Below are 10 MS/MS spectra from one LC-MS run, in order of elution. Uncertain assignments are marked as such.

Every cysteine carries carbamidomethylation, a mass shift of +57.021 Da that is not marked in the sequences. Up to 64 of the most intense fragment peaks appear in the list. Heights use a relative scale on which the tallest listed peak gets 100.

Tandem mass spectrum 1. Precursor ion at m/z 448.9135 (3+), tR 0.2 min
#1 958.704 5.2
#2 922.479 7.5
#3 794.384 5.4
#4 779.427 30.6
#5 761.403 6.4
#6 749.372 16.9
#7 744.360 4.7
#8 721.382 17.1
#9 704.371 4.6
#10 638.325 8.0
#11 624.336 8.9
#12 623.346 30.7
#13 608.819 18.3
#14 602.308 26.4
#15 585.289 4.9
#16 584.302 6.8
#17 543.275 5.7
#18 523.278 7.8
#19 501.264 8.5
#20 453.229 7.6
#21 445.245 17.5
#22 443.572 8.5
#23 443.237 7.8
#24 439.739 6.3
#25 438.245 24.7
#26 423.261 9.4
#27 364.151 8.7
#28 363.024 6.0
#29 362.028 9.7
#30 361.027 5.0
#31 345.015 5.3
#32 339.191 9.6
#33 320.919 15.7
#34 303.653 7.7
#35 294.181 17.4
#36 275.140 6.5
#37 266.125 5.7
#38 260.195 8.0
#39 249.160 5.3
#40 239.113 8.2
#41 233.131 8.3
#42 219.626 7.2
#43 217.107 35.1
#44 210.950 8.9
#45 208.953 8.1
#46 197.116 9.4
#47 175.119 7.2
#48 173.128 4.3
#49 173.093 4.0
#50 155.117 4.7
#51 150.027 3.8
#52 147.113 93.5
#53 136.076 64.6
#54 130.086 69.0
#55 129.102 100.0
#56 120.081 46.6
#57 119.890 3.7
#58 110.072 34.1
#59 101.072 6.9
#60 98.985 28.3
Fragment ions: {"147.113": "y1 +K", "260.195": "y2 +L", "423.261": "y3 +Y", "623.346": "y5 +AE", "779.427": "y7 +GV", "608.819": "y11++", "438.245": "b4", "219.626": "b4++", "922.479": "b9", "543.275": "b10++ +Y", "129.102": "y1-H2O", "130.086": "y1-NH3", "445.245": "y8-H2O++", "275.140": "b5-NH3++", "303.653": "b6-NH3++", "453.229": "b9-NH3++", "443.237": "parent-NH3+++", "173.093": "int. AT", "239.113": "int. TH", "266.125": "int. HQ", "364.151": "int. AEY", "101.072": "Q immonium", "110.072": "H immonium", "136.076": "Y immonium", "443.572": "parent-NH3+++ 13C"}
Putative peptide: KATHQGVAEYLK [99%]
Error: -0.8 ppm; Backbone bonds with an ion: 7 of 11

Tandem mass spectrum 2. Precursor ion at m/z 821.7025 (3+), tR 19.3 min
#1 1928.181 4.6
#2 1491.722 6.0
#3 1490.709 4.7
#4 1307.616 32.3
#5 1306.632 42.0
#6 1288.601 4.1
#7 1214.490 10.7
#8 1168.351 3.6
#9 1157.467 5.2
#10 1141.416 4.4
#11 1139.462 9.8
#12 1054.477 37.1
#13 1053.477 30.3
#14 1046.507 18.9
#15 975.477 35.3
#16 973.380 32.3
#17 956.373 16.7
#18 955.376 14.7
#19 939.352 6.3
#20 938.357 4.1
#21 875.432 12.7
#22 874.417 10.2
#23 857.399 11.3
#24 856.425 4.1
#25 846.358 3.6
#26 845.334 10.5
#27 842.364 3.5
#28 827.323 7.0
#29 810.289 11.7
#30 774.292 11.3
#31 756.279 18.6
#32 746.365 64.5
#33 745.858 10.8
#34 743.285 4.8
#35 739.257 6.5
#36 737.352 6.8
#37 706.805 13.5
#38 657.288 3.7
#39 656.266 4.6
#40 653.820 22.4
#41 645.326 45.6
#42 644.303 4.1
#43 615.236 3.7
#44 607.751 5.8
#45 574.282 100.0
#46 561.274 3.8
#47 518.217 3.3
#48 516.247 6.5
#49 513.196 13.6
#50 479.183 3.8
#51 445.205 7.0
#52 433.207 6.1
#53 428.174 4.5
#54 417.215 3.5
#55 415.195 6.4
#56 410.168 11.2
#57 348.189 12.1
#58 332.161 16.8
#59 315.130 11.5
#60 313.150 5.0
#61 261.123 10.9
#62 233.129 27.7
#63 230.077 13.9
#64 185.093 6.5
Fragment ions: {"348.189": "y3 +NSK", "574.282": "y5 +PE", "645.326": "y6 +A", "746.365": "y7 +T", "874.417": "y8 +Q", "975.477": "y9 +T", "1046.507": "y10 +A", "1306.632": "y12 +PY", "653.820": "y12++", "1490.709": "y14 +PS", "745.858": "y14++", "774.292": "b7", "845.334": "b8 +A", "973.380": "b9 +Q", "1157.467": "b11 +PS", "856.425": "y8-H2O", "857.399": "y8-NH3", "1288.601": "y12-H2O", "737.352": "y14-NH3++", "513.196": "b5-H2O", "756.279": "b7-H2O", "827.323": "b8-H2O", "955.376": "b9-H2O", "956.373": "b9-NH3", "1139.462": "b11-H2O", "185.093": "int. PS", "230.077": "int. N(deam)N", "233.129": "int. PY-CO", "261.123": "int. PY", "313.150": "int. QPS", "315.130": "int. ANE", "332.161": "int. PYA", "428.174": "int. PENS", "433.207": "int. PYAT", "445.205": "int. PSPY", "516.247": "int. PSPYA", "1491.722": "y14 13C"}
Putative peptide: ETN(deam)NANEAQPSPYATQTAPENSK [45%]; alternatively ETNN(deam)ANEAQPSPYATQTAPENSK [45%]; alternatively ETNNAN(deam)EAQPSPYATQTAPENSK [5%]

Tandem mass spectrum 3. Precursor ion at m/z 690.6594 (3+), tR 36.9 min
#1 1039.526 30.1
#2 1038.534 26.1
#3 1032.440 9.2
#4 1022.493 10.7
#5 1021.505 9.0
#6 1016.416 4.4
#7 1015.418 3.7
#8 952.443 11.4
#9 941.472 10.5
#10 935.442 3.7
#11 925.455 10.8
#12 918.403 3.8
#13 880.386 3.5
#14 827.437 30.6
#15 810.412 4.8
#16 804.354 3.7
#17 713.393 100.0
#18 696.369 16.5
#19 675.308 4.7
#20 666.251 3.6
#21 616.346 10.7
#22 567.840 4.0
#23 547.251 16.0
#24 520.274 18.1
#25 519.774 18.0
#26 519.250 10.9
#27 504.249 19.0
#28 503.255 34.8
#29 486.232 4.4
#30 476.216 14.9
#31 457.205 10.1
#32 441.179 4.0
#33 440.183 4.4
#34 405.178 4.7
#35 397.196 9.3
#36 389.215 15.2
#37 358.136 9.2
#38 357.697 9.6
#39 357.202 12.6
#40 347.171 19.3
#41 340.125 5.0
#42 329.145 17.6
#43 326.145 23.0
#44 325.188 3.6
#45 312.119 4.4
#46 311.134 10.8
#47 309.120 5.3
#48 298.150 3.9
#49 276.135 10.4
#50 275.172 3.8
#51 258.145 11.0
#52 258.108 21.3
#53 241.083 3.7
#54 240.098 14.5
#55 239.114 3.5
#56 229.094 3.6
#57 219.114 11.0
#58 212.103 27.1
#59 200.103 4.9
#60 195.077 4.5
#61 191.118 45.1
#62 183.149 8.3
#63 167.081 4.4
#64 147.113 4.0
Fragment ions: {"147.113": "y1 +K", "275.172": "y2 +Q", "389.215": "y3 +N", "503.255": "y4 +N", "616.346": "y5 +I", "713.393": "y6 +P", "357.202": "y6++", "827.437": "y7 +N", "941.472": "y8 +N", "1038.534": "y9 +P", "519.774": "y9++", "219.114": "b2 +AF", "347.171": "b3 +Q", "476.216": "b4 +E", "547.251": "b5 +A", "675.308": "b6 +Q", "804.354": "b7 +Q(deam)", "918.403": "b8 +N", "1032.440": "b9 +N", "258.145": "y2-NH3", "486.232": "y4-NH3", "696.369": "y6-NH3", "810.412": "y7-NH3", "1021.505": "y9-NH3", "1015.418": "b9-NH3", "191.118": "a2", "200.103": "int. AQ", "212.103": "int. NP", "229.094": "int. NN", "240.098": "int. QE-H2O", "258.108": "int. QE", "276.135": "int. FQ", "311.134": "int. QEA-H2O", "325.188": "int. NPI", "326.145": "int. NNP", "329.145": "int. QEA", "358.136": "int. Q(deam)NN", "405.178": "int. FQE", "457.205": "int. QEAQ", "520.274": "y9++ 13C", "1016.416": "b9-NH3 13C"}
Putative peptide: AFQEAQQ(deam)NNPNNPINNQK [70%]; alternatively AFQEAQQN(deam)NPNNPINNQK [20%]; alternatively AFQEAQQNN(deam)PNNPINNQK [5%]; alternatively AFQEAQ(deam)QNNPNNPINNQK [5%]

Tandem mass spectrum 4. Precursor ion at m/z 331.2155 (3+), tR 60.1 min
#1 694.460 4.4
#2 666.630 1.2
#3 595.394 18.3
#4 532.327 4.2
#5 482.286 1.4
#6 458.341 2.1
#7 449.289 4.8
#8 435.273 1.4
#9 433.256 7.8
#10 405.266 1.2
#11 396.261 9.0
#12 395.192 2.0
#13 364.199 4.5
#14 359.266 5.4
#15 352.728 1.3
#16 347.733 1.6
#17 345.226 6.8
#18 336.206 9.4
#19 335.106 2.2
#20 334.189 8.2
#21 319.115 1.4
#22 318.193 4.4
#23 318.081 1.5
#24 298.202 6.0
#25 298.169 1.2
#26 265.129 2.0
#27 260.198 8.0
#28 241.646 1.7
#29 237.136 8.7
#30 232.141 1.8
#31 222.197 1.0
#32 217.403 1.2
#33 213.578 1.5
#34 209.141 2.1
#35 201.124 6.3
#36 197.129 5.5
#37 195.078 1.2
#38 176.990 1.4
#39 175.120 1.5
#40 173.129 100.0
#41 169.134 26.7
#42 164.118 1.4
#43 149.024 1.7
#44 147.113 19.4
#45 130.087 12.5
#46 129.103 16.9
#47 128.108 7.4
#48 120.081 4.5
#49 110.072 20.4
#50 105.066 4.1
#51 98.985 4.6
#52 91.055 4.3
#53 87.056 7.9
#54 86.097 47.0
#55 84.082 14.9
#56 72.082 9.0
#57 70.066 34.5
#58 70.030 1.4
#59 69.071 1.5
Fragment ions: {"147.113": "y1 +K", "260.198": "y2 +L", "359.266": "y3 +V", "595.394": "y5 +HV", "298.202": "y5++", "694.460": "y6 +V", "347.733": "y6++", "396.261": "y7++ +P", "201.124": "b2 +SI", "129.103": "y1-H2O", "130.087": "y1-NH3", "173.129": "a2", "169.134": "int. PV-CO", "197.129": "int. PV", "209.141": "int. VH-CO", "237.136": "int. VH", "334.189": "int. PVH", "336.206": "int. VHV", "433.256": "int. PVHV", "435.273": "int. VHVV", "449.289": "int. HVVL", "532.327": "int. PVHVV", "70.066": "P immonium", "72.082": "V immonium", "84.082": "K-NH3 immonium", "86.097": "L/I immonium", "110.072": "H immonium"}
Putative peptide: SIPVHVVLK [99%]
Error: +2.1 ppm; Backbone bonds with an ion: 6 of 8

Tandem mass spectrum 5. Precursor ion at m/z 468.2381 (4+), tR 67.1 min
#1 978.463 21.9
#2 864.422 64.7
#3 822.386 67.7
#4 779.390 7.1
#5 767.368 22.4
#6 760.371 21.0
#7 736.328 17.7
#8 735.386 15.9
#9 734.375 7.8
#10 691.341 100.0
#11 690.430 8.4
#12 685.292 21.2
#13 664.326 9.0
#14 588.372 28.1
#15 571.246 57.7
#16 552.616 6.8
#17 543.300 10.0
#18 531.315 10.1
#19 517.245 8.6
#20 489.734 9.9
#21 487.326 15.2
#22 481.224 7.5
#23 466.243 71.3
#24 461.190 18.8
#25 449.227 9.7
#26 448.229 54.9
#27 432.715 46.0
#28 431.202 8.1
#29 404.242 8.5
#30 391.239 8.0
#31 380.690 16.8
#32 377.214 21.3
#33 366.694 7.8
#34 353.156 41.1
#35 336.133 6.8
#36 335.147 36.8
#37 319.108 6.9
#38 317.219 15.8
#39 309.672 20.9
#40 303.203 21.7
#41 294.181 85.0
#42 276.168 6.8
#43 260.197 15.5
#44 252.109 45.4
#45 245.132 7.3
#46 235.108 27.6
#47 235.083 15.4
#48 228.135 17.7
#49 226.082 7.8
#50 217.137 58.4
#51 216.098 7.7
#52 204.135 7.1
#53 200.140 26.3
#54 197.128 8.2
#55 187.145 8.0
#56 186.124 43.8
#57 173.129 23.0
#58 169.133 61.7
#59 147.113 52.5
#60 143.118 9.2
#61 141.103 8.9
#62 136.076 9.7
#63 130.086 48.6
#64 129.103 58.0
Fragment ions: {"147.113": "y1 +K", "294.181": "y2 +F", "767.368": "y6", "864.422": "y7 +P", "432.715": "y7++", "978.463": "y8 +N", "489.734": "y8++", "252.109": "b2 +NH", "353.156": "b3 +T", "466.243": "b4 +L", "129.103": "y1-H2O", "130.086": "y1-NH3", "276.168": "y2-H2O", "481.224": "y8-NH3++", "235.083": "b2-NH3", "335.147": "b3-H2O", "336.133": "b3-NH3", "448.229": "b4-H2O", "760.371": "b7-H2O", "380.690": "b7-H2O++", "200.140": "int. NI-CO", "216.098": "int. TN", "228.135": "int. NI", "571.246": "int. PSDRD"}
Putative peptide: NHTLPTNINPSDRDFK as its M+1 isotope [99%]
Backbone bonds with an ion: 8 of 15

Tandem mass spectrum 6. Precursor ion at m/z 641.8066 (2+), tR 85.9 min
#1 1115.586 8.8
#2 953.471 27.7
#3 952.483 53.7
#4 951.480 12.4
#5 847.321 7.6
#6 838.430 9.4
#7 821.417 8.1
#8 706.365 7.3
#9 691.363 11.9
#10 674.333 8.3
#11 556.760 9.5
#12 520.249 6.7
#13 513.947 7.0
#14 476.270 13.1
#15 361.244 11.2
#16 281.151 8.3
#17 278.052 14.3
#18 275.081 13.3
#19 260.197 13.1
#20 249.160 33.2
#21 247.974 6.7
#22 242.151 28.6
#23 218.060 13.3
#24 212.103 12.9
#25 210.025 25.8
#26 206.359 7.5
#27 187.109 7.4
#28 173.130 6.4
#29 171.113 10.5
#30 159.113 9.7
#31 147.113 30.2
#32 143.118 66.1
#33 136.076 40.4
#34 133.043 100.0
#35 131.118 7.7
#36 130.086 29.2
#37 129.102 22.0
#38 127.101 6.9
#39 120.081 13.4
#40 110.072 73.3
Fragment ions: {"147.113": "y1 +K", "260.197": "y2 +I", "361.244": "y3 +T", "476.270": "y4 +N(deam)", "691.363": "y6 +NT", "838.430": "y7 +F", "952.483": "y9 +GG", "556.760": "y10++ +C", "171.113": "b2 +GL", "129.102": "y1-H2O", "130.086": "y1-NH3", "674.333": "y6-NH3", "821.417": "y7-NH3", "143.118": "a2", "275.081": "int. CGG", "120.081": "F immonium", "133.043": "C(cam) immonium"}
Putative peptide: GLCGGFNTN(deam)TIK [98%]
Error: -2.9 ppm; Backbone bonds with an ion: 8 of 11

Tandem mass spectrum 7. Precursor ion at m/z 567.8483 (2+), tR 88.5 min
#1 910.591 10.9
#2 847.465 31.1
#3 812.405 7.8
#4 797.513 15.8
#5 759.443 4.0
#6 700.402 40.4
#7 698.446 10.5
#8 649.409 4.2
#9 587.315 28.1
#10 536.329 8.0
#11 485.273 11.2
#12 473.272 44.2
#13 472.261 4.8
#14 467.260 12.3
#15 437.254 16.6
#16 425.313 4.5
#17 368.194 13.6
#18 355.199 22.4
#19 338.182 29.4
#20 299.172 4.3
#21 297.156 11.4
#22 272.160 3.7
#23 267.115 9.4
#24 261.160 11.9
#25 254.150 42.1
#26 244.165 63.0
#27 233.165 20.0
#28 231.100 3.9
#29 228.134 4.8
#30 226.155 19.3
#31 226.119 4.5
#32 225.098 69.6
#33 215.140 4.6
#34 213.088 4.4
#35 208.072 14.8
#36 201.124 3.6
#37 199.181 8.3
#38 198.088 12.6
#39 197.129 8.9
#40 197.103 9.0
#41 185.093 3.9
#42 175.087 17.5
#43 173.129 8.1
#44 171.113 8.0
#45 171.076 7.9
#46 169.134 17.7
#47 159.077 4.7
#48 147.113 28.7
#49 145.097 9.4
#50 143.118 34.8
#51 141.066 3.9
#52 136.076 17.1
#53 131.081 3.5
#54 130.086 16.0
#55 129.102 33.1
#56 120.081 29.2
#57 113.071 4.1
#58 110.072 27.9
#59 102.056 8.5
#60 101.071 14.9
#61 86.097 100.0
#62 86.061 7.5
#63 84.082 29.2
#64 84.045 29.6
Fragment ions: {"147.113": "y1 +K", "244.165": "y2 +P", "698.446": "y6", "797.513": "y7 +V", "910.591": "y8 +L", "225.098": "b2 +SH", "338.182": "b3 +L", "437.254": "b4 +V", "649.409": "b6 +VL", "129.102": "y1-H2O", "130.086": "y1-NH3", "226.155": "y2-H2O", "355.199": "y3-H2O", "197.103": "a2", "425.313": "int. LVVL", "84.045": "E-H2O immonium", "84.082": "K-NH3 immonium", "86.097": "L/I immonium", "102.056": "E immonium", "110.072": "H immonium"}
Putative peptide: SHLVVLIEPK [99%]
Error: +1.1 ppm; Backbone bonds with an ion: 6 of 9

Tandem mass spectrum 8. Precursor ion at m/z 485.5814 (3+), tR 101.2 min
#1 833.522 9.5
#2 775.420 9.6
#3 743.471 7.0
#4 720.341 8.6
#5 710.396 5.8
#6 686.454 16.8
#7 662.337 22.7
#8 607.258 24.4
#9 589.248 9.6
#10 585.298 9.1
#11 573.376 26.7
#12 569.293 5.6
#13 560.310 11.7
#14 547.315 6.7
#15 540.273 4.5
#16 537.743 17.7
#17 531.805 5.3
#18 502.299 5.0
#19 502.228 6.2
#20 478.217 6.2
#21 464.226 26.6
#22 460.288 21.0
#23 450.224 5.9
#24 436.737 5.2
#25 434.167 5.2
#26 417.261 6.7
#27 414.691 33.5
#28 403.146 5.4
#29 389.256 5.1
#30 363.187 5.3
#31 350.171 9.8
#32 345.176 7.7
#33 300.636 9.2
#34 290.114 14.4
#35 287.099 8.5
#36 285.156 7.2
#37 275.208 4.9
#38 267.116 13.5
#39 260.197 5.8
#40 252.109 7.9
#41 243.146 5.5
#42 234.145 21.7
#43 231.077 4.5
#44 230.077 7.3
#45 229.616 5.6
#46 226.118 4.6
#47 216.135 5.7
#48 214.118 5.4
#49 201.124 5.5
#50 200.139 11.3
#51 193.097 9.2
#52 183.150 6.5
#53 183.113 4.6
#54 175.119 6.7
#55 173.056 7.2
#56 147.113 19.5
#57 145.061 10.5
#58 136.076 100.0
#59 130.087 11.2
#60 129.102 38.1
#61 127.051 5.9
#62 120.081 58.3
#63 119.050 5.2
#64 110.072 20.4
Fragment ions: {"147.113": "y1 +K", "275.208": "y2 +K", "389.256": "y3 +N", "460.288": "y4 +A", "573.376": "y5 +I", "686.454": "y6 +L", "833.522": "y7 +F", "417.261": "y7++", "531.805": "y9++ +N(deam)N", "560.310": "y10++ +G", "173.056": "b2 +DG", "129.102": "y1-H2O", "130.087": "y1-NH3", "145.061": "a2", "287.099": "int. GN(deam)N", "434.167": "int. GN(deam)NF", "120.081": "F immonium", "136.076": "Y immonium"}
Putative peptide: DGYGN(deam)NFLIANKK [50%]; alternatively DGYGNN(deam)FLIANKK [50%]

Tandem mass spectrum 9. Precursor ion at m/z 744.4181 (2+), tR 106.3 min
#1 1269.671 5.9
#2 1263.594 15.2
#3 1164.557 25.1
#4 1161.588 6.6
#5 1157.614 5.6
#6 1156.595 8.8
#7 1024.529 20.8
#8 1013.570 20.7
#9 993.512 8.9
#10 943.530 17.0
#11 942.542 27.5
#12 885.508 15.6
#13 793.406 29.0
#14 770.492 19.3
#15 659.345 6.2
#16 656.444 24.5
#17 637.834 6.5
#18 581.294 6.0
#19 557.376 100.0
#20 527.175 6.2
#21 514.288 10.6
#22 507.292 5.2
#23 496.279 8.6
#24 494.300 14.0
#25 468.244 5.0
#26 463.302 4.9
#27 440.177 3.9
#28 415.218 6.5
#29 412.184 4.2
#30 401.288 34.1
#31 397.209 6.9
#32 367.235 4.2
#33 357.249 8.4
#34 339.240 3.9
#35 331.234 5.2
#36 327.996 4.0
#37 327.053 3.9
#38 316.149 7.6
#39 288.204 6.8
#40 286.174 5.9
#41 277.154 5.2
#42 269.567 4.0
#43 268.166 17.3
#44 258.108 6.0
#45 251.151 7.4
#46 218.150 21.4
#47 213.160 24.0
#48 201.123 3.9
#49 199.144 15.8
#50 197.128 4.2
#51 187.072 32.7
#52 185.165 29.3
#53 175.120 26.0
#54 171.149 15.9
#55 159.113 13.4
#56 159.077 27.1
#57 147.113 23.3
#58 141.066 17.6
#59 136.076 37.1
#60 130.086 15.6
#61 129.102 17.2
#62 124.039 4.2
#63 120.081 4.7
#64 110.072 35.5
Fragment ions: {"147.113": "y1 +K", "218.150": "y2 +A", "331.234": "y3 +L", "494.300": "y4 +Y", "1024.529": "y9", "1161.588": "y10 +H", "581.294": "y10++", "637.834": "y11++ +I", "213.160": "b2 +LV", "463.302": "b4 +IH", "1156.595": "b10", "1269.671": "b11 +L", "129.102": "y1-H2O", "130.086": "y1-NH3", "201.123": "y2-NH3", "185.165": "a2", "110.072": "H immonium", "136.076": "Y immonium"}
Putative peptide: LVIHSNDTLYLAK as its M+1 isotope [99%]
Backbone bonds with an ion: 7 of 12

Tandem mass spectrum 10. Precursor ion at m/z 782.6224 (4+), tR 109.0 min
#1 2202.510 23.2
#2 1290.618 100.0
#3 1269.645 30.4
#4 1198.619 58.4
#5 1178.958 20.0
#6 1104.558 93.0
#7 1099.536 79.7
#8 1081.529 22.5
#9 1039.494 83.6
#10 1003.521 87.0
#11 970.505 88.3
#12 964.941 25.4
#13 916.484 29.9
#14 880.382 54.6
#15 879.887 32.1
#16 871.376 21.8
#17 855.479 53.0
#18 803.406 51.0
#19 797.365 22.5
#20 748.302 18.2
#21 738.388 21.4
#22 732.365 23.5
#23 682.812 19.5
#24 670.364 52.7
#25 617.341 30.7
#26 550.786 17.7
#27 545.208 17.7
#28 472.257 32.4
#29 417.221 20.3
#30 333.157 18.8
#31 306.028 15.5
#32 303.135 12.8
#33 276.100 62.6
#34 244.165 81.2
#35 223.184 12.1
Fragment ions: {"244.165": "y2 +PK", "472.257": "y4 +PM", "670.364": "y6 +PT", "855.479": "y8 +GK", "970.505": "y9 +N(deam)", "1099.536": "y10 +E", "1198.619": "y11 +V", "1269.645": "y12 +A", "738.388": "b6", "879.887": "b14++", "964.941": "b16++ +VA", "1081.529": "y10-H2O", "797.365": "b13-H2O++", "871.376": "b14-NH3++", "880.382": "b14++ 13C"}
Putative peptide: TREITHTNSCYFTM(ox)VAVEN(deam)GKPTPMPK as its M+1 isotope [90%]
Backbone bonds with an ion: 10 of 26

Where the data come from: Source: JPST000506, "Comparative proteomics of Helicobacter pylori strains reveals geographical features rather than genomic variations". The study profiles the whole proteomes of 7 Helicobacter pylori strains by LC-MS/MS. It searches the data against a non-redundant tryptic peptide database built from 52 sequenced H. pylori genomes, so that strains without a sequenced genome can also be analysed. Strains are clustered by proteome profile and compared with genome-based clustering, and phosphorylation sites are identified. Sample conditions: organism: Helicobacter pylori. The protein sample was treated with trypsin for digestion.